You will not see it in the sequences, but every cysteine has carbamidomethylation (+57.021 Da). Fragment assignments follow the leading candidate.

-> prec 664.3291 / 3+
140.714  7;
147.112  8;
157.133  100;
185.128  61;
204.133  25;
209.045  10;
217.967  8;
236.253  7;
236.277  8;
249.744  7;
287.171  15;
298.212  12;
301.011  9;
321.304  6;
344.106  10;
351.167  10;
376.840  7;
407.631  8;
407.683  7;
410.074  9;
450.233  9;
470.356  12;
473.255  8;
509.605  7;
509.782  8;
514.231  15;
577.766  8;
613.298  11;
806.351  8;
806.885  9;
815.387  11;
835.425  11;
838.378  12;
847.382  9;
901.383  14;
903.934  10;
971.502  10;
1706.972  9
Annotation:
147.112 → y1
157.133 → a2
185.128 → b2
204.133 → y2
287.171 → y3-CH4SO
298.212 → b3
351.167 → y3
407.683 → y6++
450.233 → y4-CH4SO
514.231 → y4
613.298 → y5-CH4SO
815.387 → y14-CH4SO++
838.378 → y14-H2O++
847.382 → y14++
901.383 → y7
903.934 → y15++
Candidate: ALLANNKDHLSHYYM[Oxidation]GK (0.99)
Mods: oxidation on M15 | Elemental formula: C88H135N25O26S | Precursor error: -3.8 ppm | Backbone bonds with an ion: 8 of 16 | Organism: Nitrospira moscoviensis

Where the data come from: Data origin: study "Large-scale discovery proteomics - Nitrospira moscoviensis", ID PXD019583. The biological material was derived from Nitrospira moscoviensis. Experimental condition: run type: fraction series; strain: M-1; genome: NZ_CP011801.1; material: cells; medium: NOB mineral salts medium with nitrite; setting: membrane bioreactor, steady state; extract: soluble protein fraction, high pH reversed-phase fractionated; fraction: high pH fraction 5. Protease used: trypsin. Mass spectrometer: Q Exactive.